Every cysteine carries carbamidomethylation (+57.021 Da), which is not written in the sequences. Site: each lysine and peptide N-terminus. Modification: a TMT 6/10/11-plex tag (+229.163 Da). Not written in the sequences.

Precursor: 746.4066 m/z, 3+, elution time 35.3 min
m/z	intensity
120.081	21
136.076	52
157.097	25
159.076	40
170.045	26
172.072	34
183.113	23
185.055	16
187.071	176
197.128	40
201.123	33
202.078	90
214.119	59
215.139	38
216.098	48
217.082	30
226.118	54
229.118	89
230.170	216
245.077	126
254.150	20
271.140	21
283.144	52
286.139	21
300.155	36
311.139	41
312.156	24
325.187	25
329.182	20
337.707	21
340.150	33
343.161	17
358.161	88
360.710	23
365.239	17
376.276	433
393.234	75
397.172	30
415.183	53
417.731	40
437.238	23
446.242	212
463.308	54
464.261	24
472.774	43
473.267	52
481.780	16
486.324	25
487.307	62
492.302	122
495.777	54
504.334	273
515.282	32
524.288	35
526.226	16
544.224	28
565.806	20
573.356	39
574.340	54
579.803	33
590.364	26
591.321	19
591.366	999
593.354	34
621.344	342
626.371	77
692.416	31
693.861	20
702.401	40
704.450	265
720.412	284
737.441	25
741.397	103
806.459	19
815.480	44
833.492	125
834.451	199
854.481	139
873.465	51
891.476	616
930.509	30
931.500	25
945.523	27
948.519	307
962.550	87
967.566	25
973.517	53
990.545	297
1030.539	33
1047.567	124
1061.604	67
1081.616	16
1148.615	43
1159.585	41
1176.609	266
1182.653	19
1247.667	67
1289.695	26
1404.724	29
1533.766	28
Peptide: YVEVNGVGEIDEISQK [confident, 99%]
Elemental formula: C93[13C]8H163N21[15N]2O33 | Explained intensity: 80% | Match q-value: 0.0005 | Precursor neutral mass: 2236.198 Da | Order taken from the database: none
Peaks accounted for: 136.076 is imm. Y, 157.097 is int. GV, 159.076 is int. GE-CO, 172.072 is int. NG, 183.113 is int. IS-H2O, 187.071 is int. GE, 201.123 is int. IS, 214.119 is int. VN, 216.098 is int. SQ, 217.082 is int. DE-CO, 229.118 is int. VE, 230.170 is whole tag, 245.077 is int. DE, 271.140 is int. VNG, 286.139 is int. VGE, 300.155 is int. GEI, 329.182 is int. ISQ, 340.150 is int. EID-H2O, 343.161 is int. EVN, 358.161 is int. EID, 365.239 is a1, 376.276 is y1, 393.234 is b1, 415.183 is int. GEID, 486.324 is y2-H2O, 487.307 is y2-NH3, 492.302 is b2, 504.334 is y2, 573.356 is y3-H2O, 574.340 is y3-NH3, 591.366 is y3, 593.354 is a3, 621.344 is b3, 692.416 is a4, 702.401 is b4-H2O, 704.450 is y4, 720.412 is b4, 806.459 is a5, 815.480 is y5-H2O, 833.492 is y5, 834.451 is b5, 873.465 is y14^2, 891.476 is b6, 930.509 is y6-H2O, 931.500 is y6-NH3, 948.519 is y6, 962.550 is a7, 973.517 is b7-NH3, 990.545 is b7, 1030.539 is b8-NH3, 1047.567 is b8, 1061.604 is y7, 1148.615 is a9, 1159.585 is b9-NH3, 1176.609 is b9, 1247.667 is y9, 1289.695 is b10, 1404.724 is b11, 1533.766 is b12

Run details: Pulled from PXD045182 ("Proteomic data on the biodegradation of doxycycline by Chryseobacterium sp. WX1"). organism=Chryseobacterium sp. P567. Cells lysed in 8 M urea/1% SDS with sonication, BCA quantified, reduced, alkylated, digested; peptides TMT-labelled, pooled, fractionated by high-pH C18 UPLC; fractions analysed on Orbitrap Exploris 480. The sample: strain: WX1; material: cells; time: 24 h; medium: doxycycline degradation medium. Protease for the digest: trypsin. Spectra from Orbitrap Exploris 480, fragmentation method HCD.